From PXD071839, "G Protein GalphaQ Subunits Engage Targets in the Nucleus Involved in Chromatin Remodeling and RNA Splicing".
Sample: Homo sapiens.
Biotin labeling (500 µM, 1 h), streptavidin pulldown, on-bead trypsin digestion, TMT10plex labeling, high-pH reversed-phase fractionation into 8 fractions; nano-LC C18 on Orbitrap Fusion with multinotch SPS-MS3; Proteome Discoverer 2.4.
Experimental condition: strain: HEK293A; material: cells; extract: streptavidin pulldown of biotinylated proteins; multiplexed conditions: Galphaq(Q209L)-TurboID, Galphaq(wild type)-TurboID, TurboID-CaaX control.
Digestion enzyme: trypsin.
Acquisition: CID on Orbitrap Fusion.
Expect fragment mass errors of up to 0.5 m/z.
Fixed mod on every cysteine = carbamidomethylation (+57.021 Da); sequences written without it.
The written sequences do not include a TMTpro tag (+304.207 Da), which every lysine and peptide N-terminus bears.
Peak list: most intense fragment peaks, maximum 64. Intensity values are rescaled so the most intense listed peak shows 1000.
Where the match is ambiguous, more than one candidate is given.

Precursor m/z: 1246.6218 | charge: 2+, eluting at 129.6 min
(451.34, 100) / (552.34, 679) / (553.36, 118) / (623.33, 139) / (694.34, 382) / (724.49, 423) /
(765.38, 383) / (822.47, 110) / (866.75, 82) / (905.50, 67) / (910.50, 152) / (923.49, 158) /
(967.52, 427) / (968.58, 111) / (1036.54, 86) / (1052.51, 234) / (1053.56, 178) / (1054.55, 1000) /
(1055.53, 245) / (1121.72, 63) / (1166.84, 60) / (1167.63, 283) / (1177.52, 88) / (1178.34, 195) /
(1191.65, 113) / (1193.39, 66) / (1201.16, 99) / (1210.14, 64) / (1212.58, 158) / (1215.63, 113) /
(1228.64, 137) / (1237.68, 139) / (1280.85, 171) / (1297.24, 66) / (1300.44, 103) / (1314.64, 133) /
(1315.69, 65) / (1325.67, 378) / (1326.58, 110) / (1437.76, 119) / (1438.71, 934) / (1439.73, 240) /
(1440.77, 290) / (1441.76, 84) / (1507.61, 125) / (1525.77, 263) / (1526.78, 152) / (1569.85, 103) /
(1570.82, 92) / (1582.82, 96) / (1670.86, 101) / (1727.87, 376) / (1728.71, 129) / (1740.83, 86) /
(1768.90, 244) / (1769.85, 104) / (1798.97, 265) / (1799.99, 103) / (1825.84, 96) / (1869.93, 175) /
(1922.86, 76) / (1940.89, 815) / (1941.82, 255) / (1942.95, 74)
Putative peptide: SCAAAGTECLISGWGN[Deamidated]TK
ID confidence: very likely
Modified residues: deamidation on N16
Monoisotopic mass: 2491.2332 Da
Precursor error: -1.7 ppm
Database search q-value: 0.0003
Species: Sus scrofa
Measured neutral mass: 2491.229 Da
Order not shown by the fragments: S1-A3
Identified fragments:
451.34	y1
552.34	y2
724.49	y4
910.50	y5
967.52	y6
1054.55	y7
1167.63	y8
1280.85	y9
1440.77	y10
1569.85	y11
1670.86	y12
1727.87	y13
1798.97	y14
1869.93	y15
623.33	b3
694.34	b4
765.38	b5
822.47	b6
923.49	b7
1052.51	b8
1212.58	b9
1325.67	b10
1438.71	b11
1525.77	b12
1582.82	b13
1768.90	b14
1825.84	b15
1036.54	y7-H2O
905.50	b7-H2O
1922.86	b16-H2O
1740.83	a14
1940.89	y16 or b16
1237.68	parent-H2O++
553.36	y2 iso1
968.58	y6 iso1
1053.56	b8 iso1
1055.53	y7 iso1
1326.58	b10 iso1
1439.73	b11 iso1
1441.76	y10 iso1
1526.78	b12 iso1
1570.82	y11 iso1
1728.71	y13 iso1
1769.85	b14 iso1
1799.99	y14 iso1